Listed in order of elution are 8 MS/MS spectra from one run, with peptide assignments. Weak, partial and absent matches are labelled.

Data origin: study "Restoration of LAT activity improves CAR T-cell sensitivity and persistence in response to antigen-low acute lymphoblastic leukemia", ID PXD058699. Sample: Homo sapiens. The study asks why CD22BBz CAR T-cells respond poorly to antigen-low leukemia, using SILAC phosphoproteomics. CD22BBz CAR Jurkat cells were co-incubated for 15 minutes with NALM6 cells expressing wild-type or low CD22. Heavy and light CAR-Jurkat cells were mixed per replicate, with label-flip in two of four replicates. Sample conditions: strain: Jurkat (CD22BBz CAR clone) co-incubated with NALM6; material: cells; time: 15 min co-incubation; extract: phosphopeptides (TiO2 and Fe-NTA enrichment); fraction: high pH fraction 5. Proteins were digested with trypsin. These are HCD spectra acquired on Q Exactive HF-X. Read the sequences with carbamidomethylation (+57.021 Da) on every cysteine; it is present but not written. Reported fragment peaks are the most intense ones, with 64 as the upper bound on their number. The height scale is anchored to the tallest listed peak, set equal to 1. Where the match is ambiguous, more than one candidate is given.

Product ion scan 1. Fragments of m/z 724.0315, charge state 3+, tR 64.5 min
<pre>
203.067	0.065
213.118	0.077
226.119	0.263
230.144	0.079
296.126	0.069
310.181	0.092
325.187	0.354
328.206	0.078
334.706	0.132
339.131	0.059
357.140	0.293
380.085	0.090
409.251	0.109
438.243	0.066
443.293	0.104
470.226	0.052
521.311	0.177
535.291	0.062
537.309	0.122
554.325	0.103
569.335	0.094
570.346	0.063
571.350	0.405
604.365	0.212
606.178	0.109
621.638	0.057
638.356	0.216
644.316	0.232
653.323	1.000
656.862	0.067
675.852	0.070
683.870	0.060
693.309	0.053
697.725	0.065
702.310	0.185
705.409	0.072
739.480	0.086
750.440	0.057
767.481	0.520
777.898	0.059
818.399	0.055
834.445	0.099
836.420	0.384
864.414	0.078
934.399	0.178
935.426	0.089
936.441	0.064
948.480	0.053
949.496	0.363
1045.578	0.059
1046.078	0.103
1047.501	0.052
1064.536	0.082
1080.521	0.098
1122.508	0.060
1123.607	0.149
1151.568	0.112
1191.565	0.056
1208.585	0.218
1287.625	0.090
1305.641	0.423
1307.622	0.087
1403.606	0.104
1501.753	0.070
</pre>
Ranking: {"NK[+4.0251]PQVPVPGSDIS[+79.9663]ETQVER[+6.0201]": "firm"}
Modified residues: a SILAC label on K2, phosphorylation on S13 and a heavy SILAC label on R19 | Elemental formula: C82[13C]6H143[2H]4N26O35P | Calculated monoisotopic mass: 2169.0712 Da | Precursor error: +0.7 ppm | Bond coverage: 9 of 18
Ions assigned: internal SD 203.07, internal PQ 226.12, b2-NH3 230.14, y2 310.18, internal PQV 325.19, b6^2 334.71, internal PGSD 357.14, y3 409.25, internal PGSDI 470.23, internal PQVPV 521.31, y4 537.31, b5-NH3 554.33, b5 571.35, y5 638.36, y12-H3PO4^2 653.32, y12-H2O^2 693.31, y12^2 702.31, b7-NH3 750.44, y7-H3PO4 836.42, y7 934.40, y9-H3PO4 1064.54, b11 1123.61, y10-H3PO4 1151.57, y11-H3PO4 1208.59, y12-H3PO4 1305.64, y12 1403.61, y14-H3PO4 1501.75

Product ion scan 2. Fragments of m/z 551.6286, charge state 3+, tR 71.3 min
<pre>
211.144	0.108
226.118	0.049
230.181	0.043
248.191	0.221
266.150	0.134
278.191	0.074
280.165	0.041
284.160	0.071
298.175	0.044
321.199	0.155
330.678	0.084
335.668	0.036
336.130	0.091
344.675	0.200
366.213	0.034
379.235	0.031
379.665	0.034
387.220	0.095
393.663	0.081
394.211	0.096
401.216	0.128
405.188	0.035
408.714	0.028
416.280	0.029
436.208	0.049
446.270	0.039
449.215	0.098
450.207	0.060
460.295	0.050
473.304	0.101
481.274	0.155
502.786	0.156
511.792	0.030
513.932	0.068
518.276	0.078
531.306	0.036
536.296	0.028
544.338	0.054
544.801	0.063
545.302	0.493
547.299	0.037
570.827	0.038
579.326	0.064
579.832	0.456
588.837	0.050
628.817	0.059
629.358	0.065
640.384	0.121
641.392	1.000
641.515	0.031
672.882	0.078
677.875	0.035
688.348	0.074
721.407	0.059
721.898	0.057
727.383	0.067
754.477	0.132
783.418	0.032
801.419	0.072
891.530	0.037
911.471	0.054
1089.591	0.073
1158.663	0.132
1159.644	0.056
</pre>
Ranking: {"LPSVPS[+79.9663]THLPAGPAPK[+4.0251]": "fair", "LPSVPST[+79.9663]HLPAGPAPK[+4.0251]": "speculative"}
The fragments leave the site open.
Ions assigned (top candidate): b2 211.14, internal PAG 226.12, y2-H2O 230.18, y2 248.19, internal PAP 266.15, b3-H2O 280.17, internal PSV 284.16, b3 298.18, y7^2 321.20, b4-H2O 379.24, internal PAGPA 394.21, b8-H3PO4^2 401.22, y4 416.28, y9^2 446.27, b8^2 450.21, y5 473.30, y15^3 513.93, y11-H3PO4^2 531.31, y6 544.34, y12-H3PO4^2 579.83, y12^2 628.82, y13-H3PO4^2 629.36, y7 641.39, y14-H3PO4^2 672.88, y15-H3PO4^2 721.41, y8 754.48, b8-H3PO4 801.42, y9 891.53, y12-H3PO4 1158.66

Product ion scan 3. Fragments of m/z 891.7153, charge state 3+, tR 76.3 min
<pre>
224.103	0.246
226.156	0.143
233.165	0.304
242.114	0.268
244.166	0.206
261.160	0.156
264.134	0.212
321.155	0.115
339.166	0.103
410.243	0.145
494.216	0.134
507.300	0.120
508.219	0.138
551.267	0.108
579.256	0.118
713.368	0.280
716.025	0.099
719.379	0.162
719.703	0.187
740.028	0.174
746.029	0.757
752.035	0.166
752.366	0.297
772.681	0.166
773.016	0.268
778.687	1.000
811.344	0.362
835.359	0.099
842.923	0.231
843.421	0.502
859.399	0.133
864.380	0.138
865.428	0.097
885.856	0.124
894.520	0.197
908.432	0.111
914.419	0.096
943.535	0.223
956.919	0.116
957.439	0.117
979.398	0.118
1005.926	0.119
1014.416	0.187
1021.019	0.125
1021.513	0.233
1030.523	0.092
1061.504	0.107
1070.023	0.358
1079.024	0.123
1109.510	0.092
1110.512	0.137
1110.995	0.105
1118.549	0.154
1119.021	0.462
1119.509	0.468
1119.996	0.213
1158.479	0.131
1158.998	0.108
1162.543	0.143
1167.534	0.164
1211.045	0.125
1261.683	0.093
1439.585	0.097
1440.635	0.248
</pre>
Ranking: {"GPSPPLNGNILSCS[+79.9663]PDRRS[+79.9663]PS[+79.9663]PK": "fair", "GPSPPLNGNILS[+79.9663]CSPDRRS[+79.9663]PS[+79.9663]PK": "speculative"}
The fragments leave the site open.
Ions assigned (top candidate): b3-H2O 224.10, y2-H2O 226.16, b3 242.11, y2 244.17, b4-H2O 321.16, b4 339.17, y4-H3PO4 410.24, y7^2 494.22, y4 508.22, y9-H3PO4^2 551.27, y20^3 811.34, y16-H3PO4^2 956.92, y19-H2O^2 1159.00, y20-H3PO4^2 1167.53, y21-H3PO4^2 1211.05

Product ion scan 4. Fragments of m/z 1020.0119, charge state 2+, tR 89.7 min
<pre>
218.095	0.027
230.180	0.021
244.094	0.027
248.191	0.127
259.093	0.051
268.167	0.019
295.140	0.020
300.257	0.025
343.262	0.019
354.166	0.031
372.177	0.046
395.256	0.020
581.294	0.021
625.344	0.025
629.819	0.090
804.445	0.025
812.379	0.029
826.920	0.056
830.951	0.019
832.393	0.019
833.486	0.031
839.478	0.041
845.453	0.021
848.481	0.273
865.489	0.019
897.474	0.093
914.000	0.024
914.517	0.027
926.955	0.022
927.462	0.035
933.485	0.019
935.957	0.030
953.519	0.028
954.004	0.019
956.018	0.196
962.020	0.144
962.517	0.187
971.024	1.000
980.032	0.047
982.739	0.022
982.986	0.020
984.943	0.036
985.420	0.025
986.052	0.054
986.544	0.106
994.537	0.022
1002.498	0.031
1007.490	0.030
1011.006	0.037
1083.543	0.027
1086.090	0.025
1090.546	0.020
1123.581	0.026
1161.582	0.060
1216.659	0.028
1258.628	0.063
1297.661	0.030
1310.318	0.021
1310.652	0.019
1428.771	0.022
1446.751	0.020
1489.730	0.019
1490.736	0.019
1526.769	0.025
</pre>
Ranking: {"NMPGLSAATLASLGGTSS[+79.9663]R[+6.0201]R[+6.0201]": "speculative", "NMPGLSAATLASLGGTS[+79.9663]SR[+6.0201]R[+6.0201]": "speculative", "NMPGLSAATLASLGGT[+79.9663]SSR[+6.0201]R[+6.0201]": "speculative"}
The fragments leave the site open.
Ions assigned (top candidate): a2 218.10, internal PGL 268.17, y2 343.26, y7 812.38, y18-H3PO4^2 848.48, y18^2 897.47, y19-H3PO4^2 914.00, y9-H3PO4 914.52, precursor-H3PO4^2 971.02, precursor-H2O^2 1011.01, y10 1083.54, y12 1297.66, y15-H3PO4 1428.77, y15 1526.77

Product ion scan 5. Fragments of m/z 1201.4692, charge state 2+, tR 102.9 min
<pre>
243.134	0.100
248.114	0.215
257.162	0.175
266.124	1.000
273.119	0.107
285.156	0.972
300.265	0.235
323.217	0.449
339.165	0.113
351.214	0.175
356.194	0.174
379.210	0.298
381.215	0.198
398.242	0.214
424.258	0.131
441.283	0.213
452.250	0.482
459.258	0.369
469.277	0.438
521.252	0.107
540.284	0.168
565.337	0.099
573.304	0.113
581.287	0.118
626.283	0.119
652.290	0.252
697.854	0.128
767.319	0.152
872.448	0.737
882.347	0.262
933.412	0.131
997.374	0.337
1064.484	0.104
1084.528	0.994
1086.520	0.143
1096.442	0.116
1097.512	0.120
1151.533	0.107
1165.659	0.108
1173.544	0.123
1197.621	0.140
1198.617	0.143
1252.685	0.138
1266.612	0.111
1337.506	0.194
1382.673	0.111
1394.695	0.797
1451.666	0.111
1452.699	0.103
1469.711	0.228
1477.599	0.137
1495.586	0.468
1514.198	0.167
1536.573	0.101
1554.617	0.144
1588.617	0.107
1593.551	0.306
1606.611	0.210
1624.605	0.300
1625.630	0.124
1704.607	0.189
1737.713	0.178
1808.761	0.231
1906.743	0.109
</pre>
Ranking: {"NGILAIEGTGS[+79.9663]DVDDDMS[+79.9663]GDEK[+4.0251]": "tentative", "NGILAIEGT[+79.9663]GSDVDDDMS[+79.9663]GDEK[+4.0251]": "speculative"}
The fragments leave the site open.
Ions assigned (top candidate): a3 257.16, b3 285.16, b4-NH3 381.22, b4 398.24, a5 441.28, b5-NH3 452.25, b5 469.28, y5-H3PO4 521.25, b6-NH3 565.34, y6-H3PO4 652.29, y7-H3PO4 767.32, y8-H3PO4 882.35, y9-H3PO4 997.37, y10-H3PO4 1096.44, y15-H3PO4 1593.55, y18-H3PO4 1906.74

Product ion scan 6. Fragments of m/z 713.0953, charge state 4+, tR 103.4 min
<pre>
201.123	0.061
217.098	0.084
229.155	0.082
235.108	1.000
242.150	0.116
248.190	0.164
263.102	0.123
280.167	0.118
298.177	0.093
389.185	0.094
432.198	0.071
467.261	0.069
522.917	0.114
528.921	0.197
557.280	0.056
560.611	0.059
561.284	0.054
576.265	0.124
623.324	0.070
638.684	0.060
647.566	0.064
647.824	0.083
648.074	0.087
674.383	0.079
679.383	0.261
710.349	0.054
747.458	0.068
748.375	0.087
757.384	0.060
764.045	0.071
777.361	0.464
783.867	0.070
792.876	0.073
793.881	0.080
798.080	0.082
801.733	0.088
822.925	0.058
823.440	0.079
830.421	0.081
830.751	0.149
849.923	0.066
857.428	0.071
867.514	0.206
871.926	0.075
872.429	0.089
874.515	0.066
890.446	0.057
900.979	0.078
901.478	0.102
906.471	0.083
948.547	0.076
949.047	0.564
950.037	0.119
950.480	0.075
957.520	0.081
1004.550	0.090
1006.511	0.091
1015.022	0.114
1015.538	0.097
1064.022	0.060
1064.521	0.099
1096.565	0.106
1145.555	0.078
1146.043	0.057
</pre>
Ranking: {"DFPSLYDLGVHQYSHSLLPQHS[+79.9663]PK[+4.0251]": "good"}
Modified residues: phosphorylation on S22 and a SILAC label on K24 | Elemental formula: C127H182[2H]4N33O40P | Calculated monoisotopic mass: 2848.3524 Da | Precursor error: -0.1 ppm | Bond coverage: 10 of 23
Ions assigned: internal SL 201.12, a2 235.11, y2 248.19, b2 263.10, internal PSL-H2O 280.17, internal PSL 298.18, y6^2 389.19, internal PSLYD 576.27, y6-H3PO4 679.38, y19^3 764.05, y6 777.36, y20^3 801.73, y14-H3PO4^2 822.93, y21^3 830.75, y14^2 871.93, y7-H2O 872.43, y7 890.45, y16-H3PO4^2 900.98, y16-H3PO4^2 isotope 901.48, y17-H3PO4^2 957.52, y17^2 1006.51, y18^2 1064.02, y18^2 isotope 1064.52, y19-H3PO4^2 1096.57, y19^2 1145.56

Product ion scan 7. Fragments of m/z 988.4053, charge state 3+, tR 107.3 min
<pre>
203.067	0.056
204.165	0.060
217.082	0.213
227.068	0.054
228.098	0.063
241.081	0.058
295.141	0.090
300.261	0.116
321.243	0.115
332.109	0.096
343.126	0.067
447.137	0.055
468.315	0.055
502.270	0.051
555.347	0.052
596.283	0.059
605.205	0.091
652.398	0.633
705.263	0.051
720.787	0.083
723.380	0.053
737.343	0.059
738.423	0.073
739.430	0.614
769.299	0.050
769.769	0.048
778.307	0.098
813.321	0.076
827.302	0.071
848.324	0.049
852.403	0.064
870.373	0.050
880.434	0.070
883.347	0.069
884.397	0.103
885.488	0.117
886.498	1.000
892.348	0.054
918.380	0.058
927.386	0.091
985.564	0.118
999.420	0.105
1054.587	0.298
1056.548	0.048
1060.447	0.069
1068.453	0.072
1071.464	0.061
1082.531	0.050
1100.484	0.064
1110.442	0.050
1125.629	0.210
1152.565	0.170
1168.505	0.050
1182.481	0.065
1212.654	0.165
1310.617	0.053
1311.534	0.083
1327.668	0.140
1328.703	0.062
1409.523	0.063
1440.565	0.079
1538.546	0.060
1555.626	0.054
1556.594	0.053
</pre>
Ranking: {"SEDDSAK[+4.0251]FDS[+79.9663]NEEDSAS[+79.9663]VFSPSFGLK[+4.0251]": "firm"}
Modified residues: a SILAC label on K7, phosphorylation on S10, phosphorylation on S17 and a SILAC label on K26 | Elemental formula: C119H169[2H]8N29O55P2 | Calculated monoisotopic mass: 2962.1922 Da | Precursor error: +0.6 ppm | Bond coverage: 16 of 25
Ions assigned: internal DS 203.07, internal AK[+4.0251] 204.17, b2 217.08, y3 321.24, b3 332.11, b4 447.14, y4 468.32, internal PSFGL 502.27, y5 555.35, b6 605.21, y6 652.40, b12^2 705.26, b13-H3PO4^2 720.79, y7 739.43, b13^2 769.77, b14-H3PO4^2 778.31, b8 884.40, y8 886.50, y9 985.56, b9 999.42, y10-H3PO4 1054.59, b10-H3PO4 1068.45, y11-H3PO4 1125.63, y10 1152.57, b11-H3PO4 1182.48, y12-H3PO4 1212.65, b12-H3PO4 1311.53, b13-H3PO4 1440.57, b13 1538.55

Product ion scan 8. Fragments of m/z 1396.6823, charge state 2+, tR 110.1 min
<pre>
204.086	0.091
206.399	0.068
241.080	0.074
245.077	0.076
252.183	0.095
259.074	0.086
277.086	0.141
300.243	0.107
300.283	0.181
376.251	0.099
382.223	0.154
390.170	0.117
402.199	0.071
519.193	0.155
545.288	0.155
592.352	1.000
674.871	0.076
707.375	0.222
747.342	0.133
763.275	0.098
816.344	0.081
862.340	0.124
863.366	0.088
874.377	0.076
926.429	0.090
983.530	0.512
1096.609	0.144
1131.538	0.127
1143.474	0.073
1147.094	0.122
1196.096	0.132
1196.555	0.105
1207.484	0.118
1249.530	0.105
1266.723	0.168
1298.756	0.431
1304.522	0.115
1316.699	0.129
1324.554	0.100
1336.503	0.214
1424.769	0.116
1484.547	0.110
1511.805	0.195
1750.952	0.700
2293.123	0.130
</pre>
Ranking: {"AASTAPSSTST[+79.9663]PAASSAGLIYIDPSNLR[+6.0201]": "speculative", "AASTAPS[+79.9663]STSTPAASSAGLIYIDPSNLR[+6.0201]": "speculative", "AASTAPSS[+79.9663]TSTPAASSAGLIYIDPSNLR[+6.0201]": "speculative", "AASTAPSSTS[+79.9663]TPAASSAGLIYIDPSNLR[+6.0201]": "speculative"}
The fragments leave the site open.
Ions assigned (top candidate): b5 402.20, y5 592.35, y6 707.38, y8 983.53, y9 1096.61, y23-H3PO4^2 1147.09, y23^2 1196.10, y11 1266.72, y13 1424.77, y14 1511.81, y17 1750.95